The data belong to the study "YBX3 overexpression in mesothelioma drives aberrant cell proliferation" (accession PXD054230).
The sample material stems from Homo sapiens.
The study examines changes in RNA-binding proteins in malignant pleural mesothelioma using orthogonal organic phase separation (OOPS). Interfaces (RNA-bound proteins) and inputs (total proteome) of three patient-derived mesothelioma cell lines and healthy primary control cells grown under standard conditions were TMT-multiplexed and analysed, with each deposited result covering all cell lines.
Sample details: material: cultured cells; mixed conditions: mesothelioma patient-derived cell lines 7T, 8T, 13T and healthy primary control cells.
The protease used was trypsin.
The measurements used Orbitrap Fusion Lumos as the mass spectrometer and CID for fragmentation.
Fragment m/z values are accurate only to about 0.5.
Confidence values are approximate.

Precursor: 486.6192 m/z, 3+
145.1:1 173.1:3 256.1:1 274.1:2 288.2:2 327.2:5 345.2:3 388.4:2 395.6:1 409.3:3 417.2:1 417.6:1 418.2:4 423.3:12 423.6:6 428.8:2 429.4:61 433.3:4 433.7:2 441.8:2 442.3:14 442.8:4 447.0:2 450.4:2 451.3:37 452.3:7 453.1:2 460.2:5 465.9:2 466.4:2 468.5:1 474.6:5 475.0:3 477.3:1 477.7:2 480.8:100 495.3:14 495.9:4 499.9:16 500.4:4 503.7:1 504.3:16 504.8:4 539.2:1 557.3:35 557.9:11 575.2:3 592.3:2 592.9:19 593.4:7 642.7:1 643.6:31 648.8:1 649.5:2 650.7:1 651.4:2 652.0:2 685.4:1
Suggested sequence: TATADDK(tmtpro)K(tmtpro)
Confidence in the match: very high, 99%
PTMs: a TMTpro tag on K7 and a TMTpro tag on K8
Theoretical neutral mass: 1456.8383 Da
Bond coverage: 6 of 7
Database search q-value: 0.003
Stretches of unproven order: T1-A2
Annotated peaks:
480.8 prec-H2O+++
429.4 y6+++
451.3 y1
557.3 y4++
643.6 y6++
592.9 y5++
499.9 y3++
504.3 b7++
495.3 b7-H2O++
442.3 y2++ or b5-H2O
452.3 y1 M+1
460.2 b5
327.2 b4-H2O
575.2 b6
345.2 b4
274.1 b3